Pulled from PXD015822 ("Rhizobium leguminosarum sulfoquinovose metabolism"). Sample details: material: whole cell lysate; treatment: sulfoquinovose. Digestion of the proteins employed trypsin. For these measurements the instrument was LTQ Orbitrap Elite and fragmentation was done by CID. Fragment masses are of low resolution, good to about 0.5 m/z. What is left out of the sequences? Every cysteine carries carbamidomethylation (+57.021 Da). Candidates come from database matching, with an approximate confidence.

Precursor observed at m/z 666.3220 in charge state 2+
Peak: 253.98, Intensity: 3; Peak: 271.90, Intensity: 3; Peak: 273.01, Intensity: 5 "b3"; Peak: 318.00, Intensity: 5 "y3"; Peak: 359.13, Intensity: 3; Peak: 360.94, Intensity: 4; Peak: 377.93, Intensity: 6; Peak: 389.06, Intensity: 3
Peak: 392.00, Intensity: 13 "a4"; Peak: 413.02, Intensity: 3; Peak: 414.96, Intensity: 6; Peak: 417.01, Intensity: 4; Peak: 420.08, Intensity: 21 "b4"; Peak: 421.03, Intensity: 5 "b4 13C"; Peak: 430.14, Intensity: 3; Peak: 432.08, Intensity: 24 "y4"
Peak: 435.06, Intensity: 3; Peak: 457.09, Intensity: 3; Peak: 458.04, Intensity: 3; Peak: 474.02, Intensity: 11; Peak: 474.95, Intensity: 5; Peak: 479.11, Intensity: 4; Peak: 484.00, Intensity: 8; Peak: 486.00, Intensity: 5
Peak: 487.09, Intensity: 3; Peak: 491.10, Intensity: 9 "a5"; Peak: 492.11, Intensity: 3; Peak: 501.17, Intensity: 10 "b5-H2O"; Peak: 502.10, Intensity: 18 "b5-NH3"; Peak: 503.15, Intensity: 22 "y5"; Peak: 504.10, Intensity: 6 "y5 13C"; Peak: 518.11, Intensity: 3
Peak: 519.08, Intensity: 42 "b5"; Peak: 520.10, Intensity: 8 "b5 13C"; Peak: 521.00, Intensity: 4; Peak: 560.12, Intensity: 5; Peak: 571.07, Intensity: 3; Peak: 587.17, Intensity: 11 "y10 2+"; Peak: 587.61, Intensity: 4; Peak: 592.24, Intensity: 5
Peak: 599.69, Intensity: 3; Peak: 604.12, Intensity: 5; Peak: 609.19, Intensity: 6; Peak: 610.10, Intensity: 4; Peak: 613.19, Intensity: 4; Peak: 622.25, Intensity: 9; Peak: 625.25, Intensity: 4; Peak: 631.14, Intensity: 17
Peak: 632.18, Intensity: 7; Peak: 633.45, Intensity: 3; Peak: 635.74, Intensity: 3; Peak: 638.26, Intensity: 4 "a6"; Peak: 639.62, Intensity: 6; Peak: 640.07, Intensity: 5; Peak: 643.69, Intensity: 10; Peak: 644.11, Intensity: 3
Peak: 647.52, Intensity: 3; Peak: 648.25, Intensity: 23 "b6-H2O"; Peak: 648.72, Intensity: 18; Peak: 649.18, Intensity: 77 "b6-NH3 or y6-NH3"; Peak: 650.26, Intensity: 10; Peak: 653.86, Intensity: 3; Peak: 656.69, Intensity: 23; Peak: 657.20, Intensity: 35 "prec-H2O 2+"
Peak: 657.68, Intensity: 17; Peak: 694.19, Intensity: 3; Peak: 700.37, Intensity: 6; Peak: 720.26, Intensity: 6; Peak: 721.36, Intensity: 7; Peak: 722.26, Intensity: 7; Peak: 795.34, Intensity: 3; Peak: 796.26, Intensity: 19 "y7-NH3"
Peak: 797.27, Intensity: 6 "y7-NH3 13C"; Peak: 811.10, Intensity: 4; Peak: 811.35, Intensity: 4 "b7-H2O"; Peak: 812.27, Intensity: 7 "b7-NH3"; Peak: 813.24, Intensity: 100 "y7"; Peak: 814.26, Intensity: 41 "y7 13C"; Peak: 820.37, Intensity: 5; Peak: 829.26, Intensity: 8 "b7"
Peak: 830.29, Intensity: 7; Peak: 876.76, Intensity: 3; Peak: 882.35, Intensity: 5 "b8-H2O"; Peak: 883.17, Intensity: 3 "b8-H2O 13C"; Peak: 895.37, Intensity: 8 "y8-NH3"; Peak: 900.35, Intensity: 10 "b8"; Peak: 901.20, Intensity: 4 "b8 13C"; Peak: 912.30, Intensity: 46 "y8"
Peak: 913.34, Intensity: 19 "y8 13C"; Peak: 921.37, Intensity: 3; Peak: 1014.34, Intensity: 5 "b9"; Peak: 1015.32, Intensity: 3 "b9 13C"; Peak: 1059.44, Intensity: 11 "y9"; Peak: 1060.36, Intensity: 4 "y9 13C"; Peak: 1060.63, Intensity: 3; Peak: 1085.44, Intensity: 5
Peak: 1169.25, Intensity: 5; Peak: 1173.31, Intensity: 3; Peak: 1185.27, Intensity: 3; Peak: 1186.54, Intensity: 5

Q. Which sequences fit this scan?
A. ASNFVFYANGNK, 0.99

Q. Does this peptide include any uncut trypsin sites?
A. No missed cleavages.

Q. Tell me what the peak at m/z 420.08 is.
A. The ion at m/z 420.08 is b4, corresponding to the first 4 residues (ASNF), charge 1+.